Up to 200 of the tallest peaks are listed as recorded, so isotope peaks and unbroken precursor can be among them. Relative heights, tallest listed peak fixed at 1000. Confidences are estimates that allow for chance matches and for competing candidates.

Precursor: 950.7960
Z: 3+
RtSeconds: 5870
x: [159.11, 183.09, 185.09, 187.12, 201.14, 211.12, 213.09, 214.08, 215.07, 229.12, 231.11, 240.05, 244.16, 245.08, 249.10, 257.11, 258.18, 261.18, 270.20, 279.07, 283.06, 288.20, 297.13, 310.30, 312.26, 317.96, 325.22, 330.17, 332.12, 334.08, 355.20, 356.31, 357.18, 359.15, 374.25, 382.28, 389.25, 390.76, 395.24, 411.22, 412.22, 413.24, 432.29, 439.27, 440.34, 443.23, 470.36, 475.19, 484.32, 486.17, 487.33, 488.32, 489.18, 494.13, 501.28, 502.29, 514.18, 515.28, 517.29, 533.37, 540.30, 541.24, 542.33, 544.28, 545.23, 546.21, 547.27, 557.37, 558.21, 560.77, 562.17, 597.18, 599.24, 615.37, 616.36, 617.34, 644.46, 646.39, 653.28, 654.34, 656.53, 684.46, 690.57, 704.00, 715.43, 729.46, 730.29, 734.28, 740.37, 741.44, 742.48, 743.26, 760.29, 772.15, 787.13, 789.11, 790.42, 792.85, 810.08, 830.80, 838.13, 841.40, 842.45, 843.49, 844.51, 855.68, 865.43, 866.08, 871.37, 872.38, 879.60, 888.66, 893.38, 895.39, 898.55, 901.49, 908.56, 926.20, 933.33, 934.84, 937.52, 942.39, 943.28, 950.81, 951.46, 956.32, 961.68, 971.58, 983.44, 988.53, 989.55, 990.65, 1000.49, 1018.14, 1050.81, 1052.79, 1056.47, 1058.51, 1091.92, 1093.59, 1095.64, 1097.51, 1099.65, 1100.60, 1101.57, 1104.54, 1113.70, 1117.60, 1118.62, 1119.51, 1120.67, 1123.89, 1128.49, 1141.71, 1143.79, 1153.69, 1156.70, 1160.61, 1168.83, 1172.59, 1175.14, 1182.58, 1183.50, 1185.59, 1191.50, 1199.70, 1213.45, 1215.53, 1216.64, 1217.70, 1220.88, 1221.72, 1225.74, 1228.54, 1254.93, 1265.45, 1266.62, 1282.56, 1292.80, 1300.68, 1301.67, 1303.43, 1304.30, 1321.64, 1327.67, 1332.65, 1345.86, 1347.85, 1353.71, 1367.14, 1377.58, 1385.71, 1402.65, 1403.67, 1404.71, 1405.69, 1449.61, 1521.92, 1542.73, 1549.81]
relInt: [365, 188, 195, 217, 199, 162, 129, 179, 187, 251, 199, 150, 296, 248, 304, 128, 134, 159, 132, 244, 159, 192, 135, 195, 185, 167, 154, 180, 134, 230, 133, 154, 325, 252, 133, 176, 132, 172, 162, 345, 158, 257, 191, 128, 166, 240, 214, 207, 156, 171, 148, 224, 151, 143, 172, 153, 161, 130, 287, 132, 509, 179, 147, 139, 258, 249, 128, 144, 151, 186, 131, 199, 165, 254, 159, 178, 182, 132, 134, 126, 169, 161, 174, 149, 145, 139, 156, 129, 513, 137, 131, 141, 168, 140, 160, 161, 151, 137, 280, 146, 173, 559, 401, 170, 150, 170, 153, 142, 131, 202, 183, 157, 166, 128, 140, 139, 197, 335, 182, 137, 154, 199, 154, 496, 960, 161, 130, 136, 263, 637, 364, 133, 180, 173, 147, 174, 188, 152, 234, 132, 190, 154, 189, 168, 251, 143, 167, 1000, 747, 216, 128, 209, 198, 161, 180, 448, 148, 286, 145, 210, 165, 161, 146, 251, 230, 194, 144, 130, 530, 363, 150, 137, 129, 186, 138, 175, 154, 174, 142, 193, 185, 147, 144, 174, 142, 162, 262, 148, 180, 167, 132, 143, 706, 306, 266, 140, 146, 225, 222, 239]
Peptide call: GMWGLVNNAGISTFGEVEFTSLETYK (confidence 99%)
Modifications: none | Chemical formula: C129H192N30O41S | Calculated mass: 2849.3582 Da | Precursor mass error: +2.8 ppm | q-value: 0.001 | Neutral mass: 2849.366 Da
Ion assignments:
ion	m/z
immonium W	159.11
b3-H2O	357.18
y3	411.22
y4	540.30
y4 iso1	541.24
b5	545.23
y5	653.28
y6	740.37
y6 iso1	741.44
y7	841.40
b8	872.38
y16^2	926.20
b10-NH3	983.44
y8	988.53
y8 iso1	989.55
b10	1000.49
b21^2	1099.65
y9	1117.60
y9 iso1	1118.62
y21^2	1153.69
b12-H2O	1182.58
b12-H2O iso1	1183.50
y10	1216.64
y10 iso1	1217.70
y11-H2O	1327.67
y12	1402.65
y12 iso1	1403.67
y13	1549.81

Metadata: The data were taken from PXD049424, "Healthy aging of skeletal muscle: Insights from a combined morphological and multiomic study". Sample source (organism): Homo sapiens. Recorded for this sample: material: skeletal muscle biopsy; clinical group: healthy (no neuromuscular disorder); extract: whole tissue protein lysate, tryptic digest. Protein cleavage by trypsin. Acquisition: HCD on Orbitrap Fusion Lumos. Low-resolution MS/MS; allow 0.5 m/z on fragment masses.